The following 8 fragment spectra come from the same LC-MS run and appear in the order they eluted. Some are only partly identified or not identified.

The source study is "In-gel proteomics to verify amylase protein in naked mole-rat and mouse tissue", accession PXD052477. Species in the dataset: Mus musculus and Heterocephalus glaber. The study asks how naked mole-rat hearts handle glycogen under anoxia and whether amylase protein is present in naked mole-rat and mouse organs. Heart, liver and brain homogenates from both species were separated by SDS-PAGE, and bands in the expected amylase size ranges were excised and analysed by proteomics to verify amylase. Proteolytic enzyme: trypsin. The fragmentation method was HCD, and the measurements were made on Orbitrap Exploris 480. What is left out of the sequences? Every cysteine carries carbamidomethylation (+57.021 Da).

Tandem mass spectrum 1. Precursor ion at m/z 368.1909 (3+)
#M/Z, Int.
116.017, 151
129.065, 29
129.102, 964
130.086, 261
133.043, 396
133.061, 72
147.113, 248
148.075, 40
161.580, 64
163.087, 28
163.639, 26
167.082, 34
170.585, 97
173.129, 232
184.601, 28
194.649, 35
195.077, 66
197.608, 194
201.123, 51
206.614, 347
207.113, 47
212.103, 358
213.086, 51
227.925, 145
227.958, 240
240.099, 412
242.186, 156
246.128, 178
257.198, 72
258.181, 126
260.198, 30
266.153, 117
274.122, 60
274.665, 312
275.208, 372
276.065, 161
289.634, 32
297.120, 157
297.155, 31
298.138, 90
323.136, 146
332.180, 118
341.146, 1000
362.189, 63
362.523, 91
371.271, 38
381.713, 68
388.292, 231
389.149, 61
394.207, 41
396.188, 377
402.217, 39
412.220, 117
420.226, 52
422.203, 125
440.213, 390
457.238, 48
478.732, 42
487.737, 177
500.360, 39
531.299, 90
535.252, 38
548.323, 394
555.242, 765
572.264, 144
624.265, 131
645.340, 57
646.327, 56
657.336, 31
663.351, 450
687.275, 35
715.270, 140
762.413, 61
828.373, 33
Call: QET[Dehydrated]VDCLKK, probability 0.55 / QE[Dehydrated]TVDCLKK, probability 0.30
Neutral mass: 1101.551 Da
Ion assignments for the first candidate:
b3	341.15
y1-H2O	129.10
b5	555.24
y5	663.35
b2-H2O	240.10
imm C(cam)	133.04
y4	548.32
b4	440.21
y2	275.21
y4++	274.67
y1-NH3	130.09
y1	147.11
y3	388.29
internal CL-CO	246.13
internal DC	276.07
internal LK	242.19
b3-H2O	323.14
b6	715.27
y2-NH3	258.18
b4-H2O	422.20
y5++	332.18
a4	412.22
y4-NH3++	266.15
internal T[Dehydrated]VD	298.14
y4-NH3	531.30
y2-H2O	257.20
y6++	381.71
internal ET[Dehydrated]-H2O	195.08
precursor-H2O+++	362.19
internal DCL	389.15
y6	762.41
internal CL	274.12
y5-H2O	645.34
y5-NH3	646.33
internal ET[Dehydrated]	213.09
b8++	478.73
internal CLK	402.22
a6	687.28
y3++	194.65

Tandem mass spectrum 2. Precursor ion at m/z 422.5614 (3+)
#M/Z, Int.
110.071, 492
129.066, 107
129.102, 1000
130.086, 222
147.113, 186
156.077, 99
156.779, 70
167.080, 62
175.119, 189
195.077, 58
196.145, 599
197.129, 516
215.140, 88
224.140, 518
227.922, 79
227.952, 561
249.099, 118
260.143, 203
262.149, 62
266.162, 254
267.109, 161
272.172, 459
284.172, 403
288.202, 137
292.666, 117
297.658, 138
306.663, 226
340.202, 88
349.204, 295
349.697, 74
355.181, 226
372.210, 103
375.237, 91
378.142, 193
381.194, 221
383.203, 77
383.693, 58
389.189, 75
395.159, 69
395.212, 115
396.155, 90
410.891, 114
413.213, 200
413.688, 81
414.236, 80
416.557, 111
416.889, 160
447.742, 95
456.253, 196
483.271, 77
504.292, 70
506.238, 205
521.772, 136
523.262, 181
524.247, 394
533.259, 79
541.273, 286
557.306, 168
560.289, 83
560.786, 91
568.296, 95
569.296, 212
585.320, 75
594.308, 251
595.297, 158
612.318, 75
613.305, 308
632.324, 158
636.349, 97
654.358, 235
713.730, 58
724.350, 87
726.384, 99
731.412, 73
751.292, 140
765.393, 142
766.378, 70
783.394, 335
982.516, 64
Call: unidentified
Neutral mass: 1264.662 Da

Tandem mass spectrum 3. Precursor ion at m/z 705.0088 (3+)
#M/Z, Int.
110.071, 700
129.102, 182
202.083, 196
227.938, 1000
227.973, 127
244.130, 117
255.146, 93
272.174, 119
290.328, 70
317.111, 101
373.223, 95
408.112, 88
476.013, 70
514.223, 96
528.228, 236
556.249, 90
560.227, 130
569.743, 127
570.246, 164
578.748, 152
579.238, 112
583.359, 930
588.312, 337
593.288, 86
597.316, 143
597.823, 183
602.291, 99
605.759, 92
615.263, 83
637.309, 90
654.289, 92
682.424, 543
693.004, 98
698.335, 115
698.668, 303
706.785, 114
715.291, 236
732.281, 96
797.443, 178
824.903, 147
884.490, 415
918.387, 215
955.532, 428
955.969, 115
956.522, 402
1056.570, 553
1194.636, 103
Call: SNDKDGDSVHTASDVPLTPR isolated at M+2, probability 0.99
Modifications: none
Molecular formula: C86H139N27O35
Source protein: Synaptotagmin-17 (Syt17, Q920M7)
Neutral mass: 2112.005 Da (M+2 peak)
Ion assignments:
y5	583.36
imm H	110.07
y10	1056.57
y6	682.42
y9	955.53
y8	884.49
y11-H2O++	588.31
precursor-NH3+++	698.67
b10++	528.23
b14++	715.29
b9	918.39
b2	202.08
y11++ iso1	597.82
y7	797.44
b11-H2O++ iso1	570.25
b11++	578.75
y16-H2O++	824.90
y11++	597.32
b5	560.23
b11-H2O++	569.74
y2	272.17
internal DK	244.13
precursor-H2O+++	698.34
b14-NH3++	706.79
b3	317.11
b7	732.28
y3	373.22
y2-NH3	255.15
b12-NH3++	605.76

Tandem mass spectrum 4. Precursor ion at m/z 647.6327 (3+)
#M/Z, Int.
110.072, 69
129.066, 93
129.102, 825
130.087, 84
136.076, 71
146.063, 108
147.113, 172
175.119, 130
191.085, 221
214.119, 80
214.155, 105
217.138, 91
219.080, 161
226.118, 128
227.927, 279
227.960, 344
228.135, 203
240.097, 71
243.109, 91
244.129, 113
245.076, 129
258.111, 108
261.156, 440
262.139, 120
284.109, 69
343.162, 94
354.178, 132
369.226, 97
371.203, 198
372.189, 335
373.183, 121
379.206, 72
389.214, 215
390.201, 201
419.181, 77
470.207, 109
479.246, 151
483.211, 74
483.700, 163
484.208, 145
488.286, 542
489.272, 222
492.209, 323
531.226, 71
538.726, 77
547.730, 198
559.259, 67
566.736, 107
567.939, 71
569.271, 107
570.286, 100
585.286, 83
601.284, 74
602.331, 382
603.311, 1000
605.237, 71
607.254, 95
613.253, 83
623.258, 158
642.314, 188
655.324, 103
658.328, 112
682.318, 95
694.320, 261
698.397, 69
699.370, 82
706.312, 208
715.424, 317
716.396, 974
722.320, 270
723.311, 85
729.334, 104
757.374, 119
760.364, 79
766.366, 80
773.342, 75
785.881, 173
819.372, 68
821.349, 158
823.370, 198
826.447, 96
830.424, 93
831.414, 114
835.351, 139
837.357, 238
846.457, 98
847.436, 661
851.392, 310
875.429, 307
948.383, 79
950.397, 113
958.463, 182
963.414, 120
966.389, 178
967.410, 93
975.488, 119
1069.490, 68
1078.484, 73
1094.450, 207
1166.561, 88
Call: MSM[Oxidation]KEVDEQMLN[Deamidated]VQNK, probability 0.60 / M[Oxidation]SMKEVDEQMLN[Deamidated]VQNK, probability 0.15 / MSM[Oxidation]KEVDEQMLNVQ[Deamidated]NK, probability 0.10 / MSM[Oxidation]KEVDEQMLNVQN[Deamidated]K, probability 0.05
Neutral mass: 1939.876 Da
Ion assignments for the first candidate:
y5	603.31
y6	716.40
y1-H2O	129.10
y7	847.44
y4	488.29
y2	261.16
y3-NH3	372.19
b6	722.32
b7	837.36
a2	191.09
y3	389.21
b9	1094.45
internal VQ	228.14
b9++	547.73
y3-H2O	371.20
y8-NH3	958.46
b8	966.39
y1	147.11
b8++	483.70
b2	219.08
b5	623.26
internal DE	245.08
y8	975.49
y2-NH3	244.13
b6-CH4SO	658.33
internal EQ	258.11
internal N[Deamidated]VQ	343.16
internal QN	243.11
y1-NH3	130.09
b10++	613.25
y6-NH3	699.37
b8-H2O	948.38
b9-H2O++	538.73
b7++	419.18
y10-H2O++	601.28
internal EQ-H2O	240.10
b5-H2O	605.24
b5-CH4SO	559.26

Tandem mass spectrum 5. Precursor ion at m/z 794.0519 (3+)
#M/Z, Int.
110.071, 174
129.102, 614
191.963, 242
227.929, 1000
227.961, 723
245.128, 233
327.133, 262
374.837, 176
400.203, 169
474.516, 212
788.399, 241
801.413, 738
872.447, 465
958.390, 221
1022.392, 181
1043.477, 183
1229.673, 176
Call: KM[Oxidation]EEVCGGDKPFLAPNDLQSK isolated at M+1, probability 0.60
Neutral mass: 2379.134 Da (M+1 peak)
Ion assignments:
y7	801.41
y1-H2O	129.10
y8	872.45
internal PND	327.13
b9-CH4SO	958.39
b9	1022.39
y11	1229.67

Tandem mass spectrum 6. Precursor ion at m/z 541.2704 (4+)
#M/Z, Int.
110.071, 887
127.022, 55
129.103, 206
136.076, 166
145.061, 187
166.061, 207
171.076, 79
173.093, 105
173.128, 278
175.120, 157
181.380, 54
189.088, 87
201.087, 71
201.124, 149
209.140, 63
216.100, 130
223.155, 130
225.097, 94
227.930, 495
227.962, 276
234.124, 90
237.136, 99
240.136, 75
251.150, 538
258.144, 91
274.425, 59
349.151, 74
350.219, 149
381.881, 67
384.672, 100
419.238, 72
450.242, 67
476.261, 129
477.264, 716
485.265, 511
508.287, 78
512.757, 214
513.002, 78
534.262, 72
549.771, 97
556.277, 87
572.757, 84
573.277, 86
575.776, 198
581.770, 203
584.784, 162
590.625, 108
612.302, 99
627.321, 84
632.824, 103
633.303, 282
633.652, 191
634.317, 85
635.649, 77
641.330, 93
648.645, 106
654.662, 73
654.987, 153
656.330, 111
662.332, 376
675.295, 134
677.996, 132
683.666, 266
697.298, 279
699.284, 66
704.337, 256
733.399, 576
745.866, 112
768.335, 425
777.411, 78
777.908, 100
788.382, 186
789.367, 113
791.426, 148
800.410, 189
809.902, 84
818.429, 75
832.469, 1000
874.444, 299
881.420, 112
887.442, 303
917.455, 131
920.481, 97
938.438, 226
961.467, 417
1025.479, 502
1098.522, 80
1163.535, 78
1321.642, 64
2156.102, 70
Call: ISGASEKDIVHSGLAYT[Dehydrated]M[Oxidation]ER, probability 0.65 / ISGASEKDIVHSGLAYTM[Oxidation]E[Dehydrated]R, probability 0.25
Neutral mass: 2161.052 Da
Ion assignments for the first candidate:
imm H	110.07
b15++	733.40
y9	1025.48
y6	768.34
y8-CH4SO	874.44
y5-CH4SO	633.30
y5	697.30
a2	173.13
y19+++	683.67
y6-CH4SO	704.34
y8	938.44
y10++	581.77
y14-H2O++	800.41
b8	788.38
imm Y	136.08
y1	175.12
internal IVH	350.22
b2	201.12
y16++	917.46
internal SGA	216.10
y7	881.42
b7-NH3	656.33
b13-NH3++	632.82
y6++	384.67
y10-CH4SO++	549.77
b13++	641.33
b3	258.14
y10-H2O++	572.76
y19++++	513.00
y17+++	635.65
b3-H2O	240.14
y5++	349.15
y18+++	654.66

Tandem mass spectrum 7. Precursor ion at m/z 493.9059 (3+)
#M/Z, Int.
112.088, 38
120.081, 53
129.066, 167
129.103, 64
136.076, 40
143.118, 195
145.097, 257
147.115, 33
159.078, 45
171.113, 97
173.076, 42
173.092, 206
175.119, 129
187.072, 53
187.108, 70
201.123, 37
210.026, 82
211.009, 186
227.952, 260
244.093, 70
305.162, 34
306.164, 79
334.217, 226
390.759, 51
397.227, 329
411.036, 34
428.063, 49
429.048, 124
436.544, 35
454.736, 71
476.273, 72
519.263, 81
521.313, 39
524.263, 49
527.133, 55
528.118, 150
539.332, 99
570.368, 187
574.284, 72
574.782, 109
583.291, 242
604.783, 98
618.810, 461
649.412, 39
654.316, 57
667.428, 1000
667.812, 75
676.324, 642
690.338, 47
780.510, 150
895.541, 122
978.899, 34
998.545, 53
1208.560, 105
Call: GADAQEDLRW[Oxidation]FR, probability 0.75
Neutral mass: 1478.696 Da
Ion assignments:
y10++	676.32
y9++	618.81
y5++	397.23
y8++	583.29
b2	129.07
y1	175.12
y8-NH3++	574.78
y7++	519.26
y10-NH3++	667.81
y8-H2O++	574.28
y6++	454.74
b3	244.09
imm F	120.08
y3	524.26
imm R-NH3	112.09
y2-NH3	305.16

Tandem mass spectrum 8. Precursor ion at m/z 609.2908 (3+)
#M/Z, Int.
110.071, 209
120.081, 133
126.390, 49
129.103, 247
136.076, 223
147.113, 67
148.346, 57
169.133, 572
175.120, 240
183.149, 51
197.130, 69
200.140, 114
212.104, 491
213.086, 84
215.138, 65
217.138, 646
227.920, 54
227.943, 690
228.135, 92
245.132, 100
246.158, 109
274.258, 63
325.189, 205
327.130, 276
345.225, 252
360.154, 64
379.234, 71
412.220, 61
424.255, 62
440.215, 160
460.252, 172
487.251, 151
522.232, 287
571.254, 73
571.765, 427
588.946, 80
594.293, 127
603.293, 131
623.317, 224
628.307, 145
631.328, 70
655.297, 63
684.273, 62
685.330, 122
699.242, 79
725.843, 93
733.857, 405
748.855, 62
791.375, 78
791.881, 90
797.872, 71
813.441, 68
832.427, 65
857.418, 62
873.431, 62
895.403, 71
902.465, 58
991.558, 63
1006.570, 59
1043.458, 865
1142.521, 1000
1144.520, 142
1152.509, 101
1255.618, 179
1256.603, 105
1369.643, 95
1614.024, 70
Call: IMDPNIVGN[Ammonia-loss]EHYDVAR, probability 0.70
Neutral mass: 1824.851 Da
Ion assignments:
y10	1142.52
y9	1043.46
a2	217.14
internal PN	212.10
y10++	571.77
y13++	733.86
y9++	522.23
internal DPN	327.13
y3	345.23
y1	175.12
y5	623.32
imm Y	136.08
imm H	110.07
internal PNI	325.19
y11	1255.62
y4	460.25
internal DPNI	440.22
y11++	628.31
precursor-H2O+++	603.29
y12++	685.33
internal NI-CO	200.14
y2	246.16
b2	245.13
y12	1369.64
internal NI	228.14
y14++ iso1	791.88
internal DP	213.09
y14++	791.38
b5	571.25
b3	360.15
internal PNIV	424.26